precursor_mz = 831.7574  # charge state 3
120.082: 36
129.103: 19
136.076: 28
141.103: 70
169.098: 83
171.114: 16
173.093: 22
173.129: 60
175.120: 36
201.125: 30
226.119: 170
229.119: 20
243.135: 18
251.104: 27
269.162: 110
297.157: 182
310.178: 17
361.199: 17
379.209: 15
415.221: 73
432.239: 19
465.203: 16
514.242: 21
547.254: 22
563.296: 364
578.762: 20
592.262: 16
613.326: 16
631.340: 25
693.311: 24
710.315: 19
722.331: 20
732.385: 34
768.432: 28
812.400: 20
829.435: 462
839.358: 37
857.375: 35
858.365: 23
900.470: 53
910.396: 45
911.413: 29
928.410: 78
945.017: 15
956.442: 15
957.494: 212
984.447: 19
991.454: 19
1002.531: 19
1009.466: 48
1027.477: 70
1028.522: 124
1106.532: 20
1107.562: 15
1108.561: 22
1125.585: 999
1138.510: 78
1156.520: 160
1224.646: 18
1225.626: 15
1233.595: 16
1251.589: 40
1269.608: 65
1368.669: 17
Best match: ATGSFTYEAVELVPAGAPTQAAWR
Confidence: confident
Runners-up: none found
Mods: none
Molecular formula: C113H169N29O35
Calculated mass: 2492.2336 Da
Error: +6.7 ppm
Share of listed intensity explained: 87%
Backbone bonds with an ion: 16 of 23
Species: Homo sapiens
Stretches of unproven order: A1-T2, G3-E8, Q20-A21
Marked peaks:
175.120	y1
361.199	y2
432.239	y3
631.340	y5
732.385	y6
829.435	y7
415.221	y7^2
900.470	y8
957.494	y9
1028.522	y10
1125.585	y11
563.296	y11^2
1224.646	y12
173.093	b2
857.375	b8
928.410	b9
1027.477	b10
1156.520	b11
1269.608	b12
1368.669	b13
812.400	y7-NH3
1107.562	y11-H2O
1108.561	y11-NH3
547.254	b6-H2O
710.315	b7-H2O
839.358	b8-H2O
910.396	b9-H2O
1009.466	b10-H2O
1138.510	b11-H2O
1251.589	b12-H2O
141.103	internal PA-CO
169.098	internal PA
171.114	internal AV
201.125	internal VE-CO
226.119	internal PAG
229.119	internal VE
243.135	internal EL
297.157	internal PAGA
465.203	internal TYEA
120.082	immonium F
136.076	immonium Y

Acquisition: Sample from Homo sapiens. Frag. method: HCD.